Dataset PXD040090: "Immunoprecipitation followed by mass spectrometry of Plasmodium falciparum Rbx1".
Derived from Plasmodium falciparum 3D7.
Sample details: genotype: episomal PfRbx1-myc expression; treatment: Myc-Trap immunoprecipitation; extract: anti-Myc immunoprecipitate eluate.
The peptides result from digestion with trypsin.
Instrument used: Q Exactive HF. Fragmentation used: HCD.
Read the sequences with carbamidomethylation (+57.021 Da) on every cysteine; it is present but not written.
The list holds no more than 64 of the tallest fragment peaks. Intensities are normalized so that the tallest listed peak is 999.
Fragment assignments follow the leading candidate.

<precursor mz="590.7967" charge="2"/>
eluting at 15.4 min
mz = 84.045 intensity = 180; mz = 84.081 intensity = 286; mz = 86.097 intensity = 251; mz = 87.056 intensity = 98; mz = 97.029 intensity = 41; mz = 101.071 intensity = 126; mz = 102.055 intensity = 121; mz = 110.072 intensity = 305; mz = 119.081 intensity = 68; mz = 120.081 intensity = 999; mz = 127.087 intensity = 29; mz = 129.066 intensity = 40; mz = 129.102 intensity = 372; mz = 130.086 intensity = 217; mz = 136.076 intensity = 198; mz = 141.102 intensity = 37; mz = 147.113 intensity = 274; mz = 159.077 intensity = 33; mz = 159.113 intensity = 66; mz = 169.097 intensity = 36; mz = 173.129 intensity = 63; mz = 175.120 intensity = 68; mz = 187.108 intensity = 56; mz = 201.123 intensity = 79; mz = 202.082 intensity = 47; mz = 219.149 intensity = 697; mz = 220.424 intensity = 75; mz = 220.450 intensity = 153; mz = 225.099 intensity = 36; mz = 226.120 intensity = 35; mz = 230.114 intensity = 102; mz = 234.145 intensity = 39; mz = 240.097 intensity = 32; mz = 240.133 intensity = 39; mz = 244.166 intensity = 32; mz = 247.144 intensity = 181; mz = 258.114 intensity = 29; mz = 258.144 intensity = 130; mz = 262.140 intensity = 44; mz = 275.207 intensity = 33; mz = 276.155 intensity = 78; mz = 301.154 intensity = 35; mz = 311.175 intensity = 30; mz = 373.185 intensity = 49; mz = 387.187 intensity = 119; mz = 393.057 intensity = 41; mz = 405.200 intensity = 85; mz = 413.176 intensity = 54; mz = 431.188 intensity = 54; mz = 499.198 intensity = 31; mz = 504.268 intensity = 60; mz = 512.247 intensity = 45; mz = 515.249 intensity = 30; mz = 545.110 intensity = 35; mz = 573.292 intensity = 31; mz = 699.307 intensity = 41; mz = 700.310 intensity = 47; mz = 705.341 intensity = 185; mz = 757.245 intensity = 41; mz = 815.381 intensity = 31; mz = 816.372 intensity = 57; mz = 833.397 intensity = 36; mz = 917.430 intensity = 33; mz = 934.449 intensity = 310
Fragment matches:
147.113,y(1) +K
276.155,y(2) +E
405.200,y(3) +E
504.268,y(4) +V
705.341,y(6) +NS
833.397,y(7) +Q
934.449,y(8) +T
247.144,b(2) +FV
129.102,y(1)-H2O
130.086,y(1)-NH3
258.144,y(2)-H2O
387.187,y(3)-H2O
573.292,y(5)-H2O
815.381,y(7)-H2O
816.372,y(7)-NH3
917.430,y(8)-NH3
219.149,a(2)
159.113,int SV-CO
169.097,int SV-H2O
173.129,int VT-CO
187.108,int SV
201.123,int VT
202.082,int NS
230.114,int TQ
431.188,int TQNS
84.045,E-H2O immonium
84.081,K-NH3 immonium
87.056,N immonium
101.071,Q immonium
102.055,E immonium
120.081,F immonium
Plausible peptides: {"FVTQNSVEEK": "almost certain"}
Protein match: Chromatin remodeling protein (PF3D7_1104200, Q8IIW0); Location: 750-759; Taxon: Plasmodium falciparum; Order taken from the database: F1-V2, N5-S6